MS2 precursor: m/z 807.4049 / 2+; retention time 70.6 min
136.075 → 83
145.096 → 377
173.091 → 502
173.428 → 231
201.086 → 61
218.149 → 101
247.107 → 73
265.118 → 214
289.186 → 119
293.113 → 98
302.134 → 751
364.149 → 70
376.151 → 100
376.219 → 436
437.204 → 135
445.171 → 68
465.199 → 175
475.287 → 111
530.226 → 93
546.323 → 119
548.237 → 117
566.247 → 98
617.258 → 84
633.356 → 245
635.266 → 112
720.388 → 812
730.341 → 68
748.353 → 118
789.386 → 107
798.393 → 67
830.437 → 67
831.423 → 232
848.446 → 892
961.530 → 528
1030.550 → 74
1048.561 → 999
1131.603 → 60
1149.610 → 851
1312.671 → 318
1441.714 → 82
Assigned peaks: {"1048.561": "y11", "848.446": "y9", "1149.610": "y12", "720.388": "y8", "302.134": "b3", "961.530": "y10", "173.091": "b2", "376.219": "y4", "145.096": "a2", "1312.671": "y13", "633.356": "y7", "831.423": "y9-NH3", "265.118": "int YT", "465.199": "b4", "437.204": "a4", "289.186": "y3", "546.323": "y6", "748.353": "b7-H2O", "548.237": "b5-H2O", "635.266": "b6-H2O", "475.287": "y5", "218.149": "y2", "293.113": "int EY", "566.247": "b5", "136.075": "imm. Y", "1441.714": "y14", "1030.550": "y11-H2O", "247.107": "int YT-H2O", "364.149": "int AEY", "798.393": "precursor-H2O++", "830.437": "y9-H2O", "201.086": "int AE", "1131.603": "y12-H2O"}
Best match: TAEYTSLQSSAVSAAK
Estimated confidence: secure
Modified residues: none; Molecular formula: C68H112N18O27; Theoretical neutral mass: 1612.7944 Da; Precursor mass error: +0.5 ppm; Bond coverage: 13 of 15; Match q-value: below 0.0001; Source protein: Acetyl-CoA carboxylase carboxyltransferase component (ABID13_002804, A0A3E2VK74); Location: 429-444; Species: Enterocloster citroniae

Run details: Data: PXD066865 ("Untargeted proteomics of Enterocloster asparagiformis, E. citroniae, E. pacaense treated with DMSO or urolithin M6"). Sample details: material: cell lysate; treatment: vehicle (DMSO); time: 4 h. Proteins were cut into peptides with trypsin. Run on Orbitrap Fusion.